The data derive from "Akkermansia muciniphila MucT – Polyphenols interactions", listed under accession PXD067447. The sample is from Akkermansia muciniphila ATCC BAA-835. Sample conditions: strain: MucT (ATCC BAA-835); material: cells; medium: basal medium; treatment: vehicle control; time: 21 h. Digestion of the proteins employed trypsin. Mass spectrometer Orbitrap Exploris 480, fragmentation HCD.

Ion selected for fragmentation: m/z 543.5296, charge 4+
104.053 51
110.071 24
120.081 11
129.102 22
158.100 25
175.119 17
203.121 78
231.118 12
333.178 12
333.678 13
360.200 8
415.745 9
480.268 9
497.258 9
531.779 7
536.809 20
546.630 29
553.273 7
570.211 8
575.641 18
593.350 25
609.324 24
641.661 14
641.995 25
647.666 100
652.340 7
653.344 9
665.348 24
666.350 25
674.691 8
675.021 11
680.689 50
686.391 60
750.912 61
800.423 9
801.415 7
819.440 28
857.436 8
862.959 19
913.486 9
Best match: MVDTSHEWIIERTGIVER, very strong, 99%
Mods: none
Formula: C94H151N27O30S
Monoisotopic mass: 2170.0841 Da
Precursor error: +2.4 ppm
Share of listed intensity explained: 71%
Bonds covered: 12 of 17
Residues whose order the peaks leave open: R12-E17
Labelled peaks: 175.119 = y1, 415.745 = y7^2+, 480.268 = y8^2+, 536.809 = y9^2+, 593.350 = y10^2+, 686.391 = y11^2+, 750.912 = y12^2+, 819.440 = y13^2+, 546.630 = y13^3+, 862.959 = y14^2+, 575.641 = y14^3+, 913.486 = y15^2+, 609.324 = y15^3+, 647.666 = y16^3+, 680.689 = y17^3+, 231.118 = b2, 203.121 = a2, 104.053 = imm(M), 110.071 = imm(H)